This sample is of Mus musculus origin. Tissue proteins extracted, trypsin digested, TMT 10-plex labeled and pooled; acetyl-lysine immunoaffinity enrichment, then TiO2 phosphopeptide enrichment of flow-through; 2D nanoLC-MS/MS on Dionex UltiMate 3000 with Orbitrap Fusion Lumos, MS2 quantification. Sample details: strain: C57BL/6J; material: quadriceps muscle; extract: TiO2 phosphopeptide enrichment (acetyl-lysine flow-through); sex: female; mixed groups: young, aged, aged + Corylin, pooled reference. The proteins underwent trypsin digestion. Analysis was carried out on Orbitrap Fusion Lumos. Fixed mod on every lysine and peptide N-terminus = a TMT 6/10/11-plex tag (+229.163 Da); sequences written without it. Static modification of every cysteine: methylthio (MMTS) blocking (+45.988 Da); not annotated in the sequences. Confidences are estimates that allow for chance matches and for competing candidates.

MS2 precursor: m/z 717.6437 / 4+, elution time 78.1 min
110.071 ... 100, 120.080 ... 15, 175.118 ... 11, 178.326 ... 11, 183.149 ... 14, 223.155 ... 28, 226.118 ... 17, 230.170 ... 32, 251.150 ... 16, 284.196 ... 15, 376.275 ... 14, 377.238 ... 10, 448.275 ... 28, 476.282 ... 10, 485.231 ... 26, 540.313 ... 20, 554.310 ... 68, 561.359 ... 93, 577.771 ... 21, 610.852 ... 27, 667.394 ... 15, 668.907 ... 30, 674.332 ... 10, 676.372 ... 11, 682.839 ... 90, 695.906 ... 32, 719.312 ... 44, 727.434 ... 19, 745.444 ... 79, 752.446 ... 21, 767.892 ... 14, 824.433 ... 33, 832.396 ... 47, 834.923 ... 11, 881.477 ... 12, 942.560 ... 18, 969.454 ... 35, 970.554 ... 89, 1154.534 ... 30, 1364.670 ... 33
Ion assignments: y1 +R (175.118); y4 +LST (476.282); y5 +Y[+79.9663] (719.312); y6 +I (832.396); y7 +H (969.454); y7++ (485.231); y9 +GQ (1154.534); y9++ (577.771); y11 +PI (1364.670); y11++ (682.839); y13++ +GL (767.892); y14++ +L (824.433); b1 +F (377.238); b2 +A (448.275); b3 +L (561.359); b5 +PS (745.444); b7 +PQ (970.554); b8++ +H (554.310); b9++ +I (610.852); b10++ +L (667.394); b11++ +G (695.906); b12++ +L (752.446); y11-NH3++ (674.332); b5-H2O (727.434); a7 (942.560); int. HI-CO (223.155); int. PQ (226.118); int. HI (251.150); int. ILG (284.196); imm(H) (110.071); imm(F) (120.080); whole tag (230.170)
Assignment: FALPSPQHILGLPIGQHIY[+79.9663]LSTR
P(correct): 0.99
Not ruled out: none found
Modifications: phosphorylation on Y19; Chemical formula: C128[13C]4H209N33[15N]O35P; Error: -0.2 ppm; Explained intensity: 90%; Cleavages seen: 16 of 22; Protein's organism: Mus musculus; Stretches of unproven order: P4-S5, P6-Q7, P13-I14, G15-Q16, L20-T22